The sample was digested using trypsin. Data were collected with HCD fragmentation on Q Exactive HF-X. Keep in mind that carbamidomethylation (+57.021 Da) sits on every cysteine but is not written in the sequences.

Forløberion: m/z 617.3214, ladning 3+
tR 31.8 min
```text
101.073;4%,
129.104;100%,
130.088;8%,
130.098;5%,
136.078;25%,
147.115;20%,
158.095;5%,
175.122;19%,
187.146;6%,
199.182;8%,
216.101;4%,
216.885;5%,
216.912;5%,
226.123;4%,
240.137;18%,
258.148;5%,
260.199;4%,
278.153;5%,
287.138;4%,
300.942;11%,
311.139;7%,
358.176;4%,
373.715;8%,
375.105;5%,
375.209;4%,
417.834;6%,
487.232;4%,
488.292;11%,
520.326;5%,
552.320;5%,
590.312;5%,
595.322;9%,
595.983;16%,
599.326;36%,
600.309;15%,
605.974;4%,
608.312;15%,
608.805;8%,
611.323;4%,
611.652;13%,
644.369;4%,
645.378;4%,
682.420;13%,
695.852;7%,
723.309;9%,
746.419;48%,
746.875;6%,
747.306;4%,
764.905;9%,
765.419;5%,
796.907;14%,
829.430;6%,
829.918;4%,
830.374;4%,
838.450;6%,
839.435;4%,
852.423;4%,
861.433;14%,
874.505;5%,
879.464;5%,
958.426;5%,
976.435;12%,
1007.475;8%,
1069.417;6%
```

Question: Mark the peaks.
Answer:
147.115  y1
260.199  y2
520.326  y4
746.419  y6
373.715  y6^2
874.505  y7
552.320  y9^2
695.852  y12^2
796.907  y14^2
861.433  y15^2
258.148  b2
976.435  b9
852.423  b15^2
129.104  y1-18
130.088  y1-17
682.420  y6-64
764.905  y14-64^2
829.430  y15-64^2
240.137  b2-18
830.374  b8-18
958.426  b9-18
595.983  prec-64^3
611.323  prec-18^3
611.652  prec-17^3
487.232  internal PELM[+15.9949]
101.073  immonium Q

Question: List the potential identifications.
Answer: KETTGDDTQKPELM[+15.9949]IK, 99%

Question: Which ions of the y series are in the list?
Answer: y1, y2, y4, y6, y7, y9, y12, y14 and y15.

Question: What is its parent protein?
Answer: DUF1456 family protein (RAK27_14875, A0AAW9K6V1, Carnobacterium maltaromaticum), residues 86 to 101.